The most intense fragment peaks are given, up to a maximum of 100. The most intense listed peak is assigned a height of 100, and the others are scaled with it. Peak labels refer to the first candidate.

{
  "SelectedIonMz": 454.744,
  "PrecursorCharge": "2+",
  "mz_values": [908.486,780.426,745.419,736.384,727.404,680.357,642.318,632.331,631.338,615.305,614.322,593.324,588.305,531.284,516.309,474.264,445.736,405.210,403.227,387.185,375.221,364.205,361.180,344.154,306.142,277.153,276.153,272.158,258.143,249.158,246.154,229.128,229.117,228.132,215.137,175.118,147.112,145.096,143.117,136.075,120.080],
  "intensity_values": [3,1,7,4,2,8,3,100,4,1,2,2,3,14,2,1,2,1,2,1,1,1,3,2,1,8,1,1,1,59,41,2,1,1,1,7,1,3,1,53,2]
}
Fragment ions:
mz,ion
175.118,y1
246.154,y2
361.180,y3
474.264,y4
531.284,y5
632.331,y6
745.419,y7
277.153,b2
229.128,y2-NH3
344.154,y3-NH3
614.322,y6-H2O
615.305,y6-NH3
727.404,y7-H2O
364.205,y7-H2O^2
249.158,a2
445.736,prec-H2O^2
215.137,int(IT)
229.117,int(LD)
272.158,int(ITG)
387.185,int(TGLD)
136.075,imm. Y
Candidate sequences:
#1 YITGLDAR | almost certain
Modifications: none | Share of listed intensity explained: 87% | Cleavages seen: 7 of 7 | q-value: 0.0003 | Order not fixed by the main ion series: none

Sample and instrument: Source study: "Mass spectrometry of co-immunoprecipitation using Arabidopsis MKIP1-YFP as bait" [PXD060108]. Sample species: Arabidopsis thaliana. The sample: strain: Col-0; extract: anti-YFP co-immunoprecipitate. Proteins were cut into peptides with trypsin. Analysis was carried out on Q Exactive. Fragment peaks have been charge-reduced to 1+ wherever their charge could be determined.